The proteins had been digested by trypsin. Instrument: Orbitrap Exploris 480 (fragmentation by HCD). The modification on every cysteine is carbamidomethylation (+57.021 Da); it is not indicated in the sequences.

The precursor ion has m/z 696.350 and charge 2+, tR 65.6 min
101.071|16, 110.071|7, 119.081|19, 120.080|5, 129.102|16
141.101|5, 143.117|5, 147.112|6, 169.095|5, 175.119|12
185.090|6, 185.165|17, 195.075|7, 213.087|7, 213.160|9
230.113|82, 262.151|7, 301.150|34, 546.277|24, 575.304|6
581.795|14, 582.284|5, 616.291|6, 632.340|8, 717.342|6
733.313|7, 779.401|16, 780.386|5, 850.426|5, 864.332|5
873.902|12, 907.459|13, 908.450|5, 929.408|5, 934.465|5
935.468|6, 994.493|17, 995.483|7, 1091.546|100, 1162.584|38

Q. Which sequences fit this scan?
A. TQAPSGAGFALESR
Confidence in the match: very high

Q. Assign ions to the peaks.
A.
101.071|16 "Q immonium", 110.071|7 "?", 119.081|19 "?", 120.080|5 "F immonium", 129.102|16 "?"
141.101|5 "int AP-CO", 143.117|5 "?", 147.112|6 "?", 169.095|5 "int AP", 175.119|12 "y1"
185.090|6 "int PS", 185.165|17 "?", 195.075|7 "?", 213.087|7 "b2-NH3", 213.160|9 "?"
230.113|82 "b2", 262.151|7 "y2", 301.150|34 "b3", 546.277|24 "y11 2+", 575.304|6 "?"
581.795|14 "y12 2+", 582.284|5 "?", 616.291|6 "?", 632.340|8 "?", 717.342|6 "?"
733.313|7 "?", 779.401|16 "y7", 780.386|5 "?", 850.426|5 "?", 864.332|5 "?"
873.902|12 "?", 907.459|13 "y9", 908.450|5 "?", 929.408|5 "?", 934.465|5 "?"
935.468|6 "?", 994.493|17 "y10", 995.483|7 "?", 1091.546|100 "y11", 1162.584|38 "y12"

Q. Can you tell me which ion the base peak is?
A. The peak at m/z 1091.546 is y11: the last 11 residues (PSGAGFALESR), charge 1+.

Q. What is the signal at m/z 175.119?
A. m/z 175.119: y1, the last residue (R), charge 1+.

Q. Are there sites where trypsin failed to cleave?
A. Zero missed sites.

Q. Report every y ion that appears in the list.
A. y1, y2, y7, y9, y10, y11 and y12.